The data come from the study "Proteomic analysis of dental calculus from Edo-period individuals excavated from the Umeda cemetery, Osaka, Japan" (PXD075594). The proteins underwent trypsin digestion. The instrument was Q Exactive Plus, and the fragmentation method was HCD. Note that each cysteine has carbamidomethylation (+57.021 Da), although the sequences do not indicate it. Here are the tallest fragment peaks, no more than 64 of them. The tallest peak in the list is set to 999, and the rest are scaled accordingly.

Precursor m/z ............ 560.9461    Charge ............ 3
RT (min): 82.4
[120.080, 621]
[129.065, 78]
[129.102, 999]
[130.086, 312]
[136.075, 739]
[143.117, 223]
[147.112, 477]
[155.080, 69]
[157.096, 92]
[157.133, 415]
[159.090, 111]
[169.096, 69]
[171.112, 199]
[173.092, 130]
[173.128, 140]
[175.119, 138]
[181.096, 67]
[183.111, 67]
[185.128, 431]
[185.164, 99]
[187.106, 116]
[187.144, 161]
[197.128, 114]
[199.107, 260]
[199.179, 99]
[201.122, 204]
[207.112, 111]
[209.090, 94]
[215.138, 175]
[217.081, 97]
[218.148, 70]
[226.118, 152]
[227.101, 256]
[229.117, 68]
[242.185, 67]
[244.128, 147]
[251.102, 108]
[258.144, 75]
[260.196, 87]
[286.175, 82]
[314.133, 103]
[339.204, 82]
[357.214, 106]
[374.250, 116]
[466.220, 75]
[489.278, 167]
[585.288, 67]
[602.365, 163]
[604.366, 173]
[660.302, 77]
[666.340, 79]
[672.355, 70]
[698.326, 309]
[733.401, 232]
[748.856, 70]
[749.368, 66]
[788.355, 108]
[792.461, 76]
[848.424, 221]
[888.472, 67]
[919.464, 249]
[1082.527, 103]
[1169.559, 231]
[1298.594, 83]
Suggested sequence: IATPESYADMLDRAK
Conf.: 0.50
Not ruled out: IATPESYADMIDRAK (0.50)
Annotated peaks, assuming the first:
* 129.10 = y1-H2O
* 130.09 = y1-NH3
* 136.08 = immonium Y
* 147.11 = y1
* 155.08 = internal AT-H2O
* 157.13 = a2
* 171.11 = internal TP-CO
* 173.09 = internal AT
* 181.10 = internal TP-H2O
* 185.13 = b2
* 199.11 = internal TP
* 201.12 = y2-NH3
* 209.09 = internal PE-H2O
* 217.08 = internal ES
* 218.15 = y2
* 227.10 = internal PE
* 229.12 = internal LD
* 251.10 = internal SY
* 286.18 = b3
* 314.13 = internal PES
* 374.25 = y3
* 489.28 = y4
* 585.29 = y10^2+
* 602.37 = y5
* 698.33 = y12^2+
* 733.40 = y6
* 748.86 = y13^2+
* 848.42 = y7
* 919.46 = y8
* 1082.53 = y9
* 1169.56 = y10
* 1298.59 = y11